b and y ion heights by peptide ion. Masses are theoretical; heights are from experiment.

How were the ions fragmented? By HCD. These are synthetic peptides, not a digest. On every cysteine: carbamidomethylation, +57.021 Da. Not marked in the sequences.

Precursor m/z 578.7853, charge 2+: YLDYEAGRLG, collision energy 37
  189.123, 30 [y2]
  277.155, 180 [b2]
  345.224, 20 [y3]
  392.182, 210 [b3]
  402.246, 140 [y4]
  473.283, 520 [y5]
  602.326, 370 [y6]
  765.389, 640 [y7]
  880.416, 1000 [y8]
  993.500, 170 [y9]

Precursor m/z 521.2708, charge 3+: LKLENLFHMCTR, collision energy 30
  175.119, 40 [y1]
  242.186, 140 [b2]
  276.167, 40 [y2]
  352.652, 120 [y5(2+)]
  355.270, 50 [b3]
  426.186, 50 [y6(2+)]
  436.197, 110 [y3]
  482.728, 40 [y7(2+)]
  498.287, 30 [b8(2+)]
  539.750, 150 [y8(2+)]
  567.238, 290 [y4]
  598.356, 20 [b5]
  604.271, 210 [y9(2+)]
  660.813, 1000 [y10(2+)]
  704.297, 360 [y5]
  711.440, 30 [b6]
  724.860, 200 [y11(2+)]
  851.365, 220 [y6]
  964.449, 50 [y7]
  1078.492, 60 [y8]
  1207.535, 10 [y9]

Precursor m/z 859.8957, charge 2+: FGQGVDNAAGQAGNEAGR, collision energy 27
  175.119, 10 [y1]
  232.140, 50 [y2]
  303.178, 50 [y3]
  333.156, 40 [b3]
  390.177, 30 [b4]
  432.220, 20 [y4]
  489.246, 50 [b5]
  546.263, 20 [y5]
  603.284, 110 [y6]
  604.273, 60 [b6]
  674.322, 130 [y7]
  693.821, 20 [y15(2+)]
  718.315, 20 [b7]
  757.851, 50 [y16(2+)]
  786.362, 30 [y17(2+)]
  789.353, 40 [b8]
  802.380, 40 [y8]
  859.402, 260 [y9]
  860.390, 1000 [b9]
  930.439, 210 [y10]
  1001.476, 80 [y11]
  1045.470, 20 [b11]
  1115.519, 80 [y12]
  1116.507, 50 [b12]
  1230.546, 140 [y13]
  1329.614, 20 [y14]
  1386.636, 50 [y15]

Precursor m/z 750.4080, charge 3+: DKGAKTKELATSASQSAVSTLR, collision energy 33
  175.119, 340 [y1]
  244.129, 140 [b2]
  288.203, 60 [y2]
  301.151, 40 [b3]
  372.188, 90 [b4]
  389.251, 70 [y3]
  476.283, 410 [y4]
  486.280, 70 [b9(2+)]
  500.283, 120 [b5]
  521.798, 120 [b10(2+)]
  572.322, 80 [b11(2+)]
  575.351, 400 [y5]
  601.330, 30 [b6]
  615.838, 100 [b12(2+)]
  646.388, 490 [y6]
  651.357, 110 [b13(2+)]
  694.873, 60 [b14(2+)]
  733.420, 1000 [y7]
  758.902, 50 [b15(2+)]
  802.418, 50 [b16(2+)]
  858.468, 30 [b8]
  861.479, 460 [y8]
  939.518, 30 [y18(2+)]
  948.511, 700 [y9]
  971.552, 90 [b9]
  1003.547, 70 [y20(2+)]
  1019.548, 310 [y10]
  1042.589, 140 [b10]
  1106.580, 310 [y11]
  1143.637, 50 [b11]
  1207.628, 160 [y12]
  1278.665, 70 [y13]
  1301.706, 40 [b13]

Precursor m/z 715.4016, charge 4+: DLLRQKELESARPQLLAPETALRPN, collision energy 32
  133.061, 20 [y1]
  229.118, 80 [b2]
  230.114, 100 [y2]
  336.195, 20 [y6(2+)]
  342.202, 10 [b3]
  386.215, 80 [y3]
  442.253, 160 [b7(2+)]
  449.243, 1000 [y8(2+)]
  484.762, 70 [y9(2+)]
  498.303, 40 [b4]
  498.795, 70 [b8(2+)]
  499.299, 240 [y4]
  555.641, 220 [b14(3+)]
  563.317, 50 [b9(2+)]
  570.336, 240 [y5]
  593.336, 520 [b15(3+)]
  606.833, 10 [b10(2+)]
  626.362, 40 [b5]
  631.030, 290 [b16(3+)]
  654.709, 200 [b17(3+)]
  671.383, 580 [y6]
  720.402, 50 [b12(2+)]
  754.457, 60 [b6]
  800.426, 240 [y7]
  823.970, 30 [y15(2+)]
  832.958, 200 [b14(2+)]
  839.801, 20 [y22(3+)]
  867.487, 150 [y16(2+)]
  877.496, 80 [y23(3+)]
  883.500, 40 [b7]
  889.500, 470 [b15(2+)]
  897.479, 650 [y8]
  946.042, 410 [b16(2+)]
  981.560, 930 [b17(2+)]
  988.550, 90 [y18(2+)]
  1053.071, 30 [y19(2+)]
  1081.600, 20 [y10]
  1094.608, 50 [b19(2+)]

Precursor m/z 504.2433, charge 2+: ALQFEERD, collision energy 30
  134.045, 340 [y1]
  185.128, 410 [b2]
  290.146, 130 [y2]
  313.187, 110 [b3]
  412.183, 70 [y6(2+)]
  419.188, 280 [y3]
  460.255, 50 [b4]
  548.231, 250 [y4]
  695.299, 1000 [y5]
  823.358, 680 [y6]

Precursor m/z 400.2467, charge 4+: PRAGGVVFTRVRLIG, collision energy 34
  189.123, 30 [y2]
  191.614, 20 [b4(2+)]
  220.124, 30 [b5(2+)]
  254.161, 100 [b2]
  325.198, 20 [b3]
  354.226, 30 [y9(3+)]
  382.220, 60 [b4]
  387.249, 20 [y10(3+)]
  407.767, 120 [y7(2+)]
  432.926, 20 [b12(3+)]
  439.241, 810 [b5]
  481.301, 950 [y8(2+)]
  500.976, 110 [y14(3+)]
  530.835, 1000 [y9(2+)]
  538.310, 260 [b6]
  557.377, 50 [y5]
  580.369, 70 [y10(2+)]
  608.880, 40 [y11(2+)]
  637.378, 70 [b7]
  672.909, 20 [y13(2+)]

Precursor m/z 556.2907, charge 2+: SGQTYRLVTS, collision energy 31
  106.050, 140 [y1]
  145.061, 280 [b2]
  207.098, 990 [y2]
  273.119, 240 [b3]
  347.169, 160 [b6(2+)]
  374.167, 70 [b4]
  403.711, 130 [b7(2+)]
  453.246, 50 [b8(2+)]
  503.769, 120 [b9(2+)]
  575.351, 140 [y5]
  693.331, 240 [b6]
  738.414, 450 [y6]
  806.416, 510 [b7]
  839.462, 860 [y7]
  905.484, 1000 [b8]
  967.521, 80 [y8]
  1006.532, 110 [b9]
  1024.542, 40 [y9]

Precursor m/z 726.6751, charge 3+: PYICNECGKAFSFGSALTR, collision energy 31
  175.119, 190 [y1]
  261.123, 1000 [b2]
  276.167, 60 [y2]
  374.207, 170 [b3]
  389.251, 50 [y3]
  460.288, 80 [y4]
  534.238, 110 [b4]
  547.320, 120 [y5]
  592.825, 50 [y11(2+)]
  597.258, 200 [b10(2+)]
  604.341, 520 [y6]
  621.336, 60 [y12(2+)]
  648.281, 60 [b5]
  670.792, 100 [b11(2+)]
  701.351, 190 [y13(2+)]
  751.410, 440 [y7]
  765.872, 80 [y14(2+)]
  777.324, 70 [b6]
  822.894, 250 [y15(2+)]
  838.442, 820 [y8]
  902.909, 980 [y16(2+)]
  937.354, 50 [b7]
  959.451, 950 [y17(2+)]
  985.510, 660 [y9]
  994.376, 60 [b8]
  1040.983, 550 [y18(2+)]
  1056.547, 710 [y10]
  1122.471, 40 [b9]
  1184.642, 40 [y11]
  1241.664, 170 [y12]
  1401.694, 90 [y13]
  1644.780, 40 [y15]

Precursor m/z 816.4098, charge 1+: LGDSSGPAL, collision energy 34
  132.102, 10 [y1]
  171.113, 70 [b2]
  203.139, 90 [y2]
  286.140, 140 [b3]
  300.192, 1000 [y3]
  357.213, 450 [y4]
  373.172, 50 [b4]
  444.245, 100 [y5]
  460.204, 30 [b5]
  517.225, 90 [b6]
  531.277, 40 [y6]
  614.278, 20 [b7]
  646.304, 10 [y7]
  685.315, 120 [b8]
  703.326, 30 [y8]

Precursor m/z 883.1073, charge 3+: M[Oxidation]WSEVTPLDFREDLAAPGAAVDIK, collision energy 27
  147.113, 133 [y1]
  260.197, 383 [y2]
  334.122, 733 [b2]
  375.224, 83 [y3]
  385.724, 67 [y8(2+)]
  421.154, 300 [b3]
  474.292, 50 [y4]
  513.303, 83 [y11(2+)]
  545.329, 67 [y5]
  550.197, 233 [b4]
  616.366, 33 [y6]
  649.265, 133 [b5]
  713.388, 33 [y14(2+)]
  750.313, 100 [b6]
  770.441, 483 [y8]
  786.923, 350 [y15(2+)]
  841.478, 117 [y9]
  844.436, 100 [y16(2+)]
  912.515, 67 [y10]
  949.505, 1000 [y18(2+)]
  1000.028, 917 [y19(2+)]
  1025.599, 83 [y11]
  1049.563, 517 [y20(2+)]
  1114.084, 483 [y21(2+)]
  1140.626, 50 [y12]
  1157.600, 983 [y22(2+)]
  1250.640, 100 [y23(2+)]

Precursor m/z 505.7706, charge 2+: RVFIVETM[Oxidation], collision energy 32
  166.053, 1000 [y1]
  256.177, 20 [b2]
  267.101, 620 [y2]
  396.144, 20 [y3]
  403.245, 120 [b3]
  495.212, 20 [y4]
  516.329, 400 [b4]
  615.398, 510 [b5]
  744.440, 790 [b6]
  845.488, 200 [b7]